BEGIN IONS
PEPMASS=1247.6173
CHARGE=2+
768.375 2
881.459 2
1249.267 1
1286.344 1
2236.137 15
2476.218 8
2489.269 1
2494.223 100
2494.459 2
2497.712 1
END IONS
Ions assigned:
y18: 2236.137
b7: 768.375
b8: 881.459
precursor: 2494.223
Best candidate: EEPPTTLLWVQYYLAQHYDK
Assignment confidence: tentative, 60%
Neutral mass: 2493.220 Da

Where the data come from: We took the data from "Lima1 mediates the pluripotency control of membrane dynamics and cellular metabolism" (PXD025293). The sample was prepared from Mus musculus. Experimental condition: treatment: proximity-dependent biotinylation of Lima1 interactors; extract: anti-biotin antibody enrichment of biotinylated peptides. The proteins underwent trypsin digestion. Instrument: timsTOF Pro. Fragment m/z values are singly charged equivalents where a charge could be assigned, and as recorded otherwise.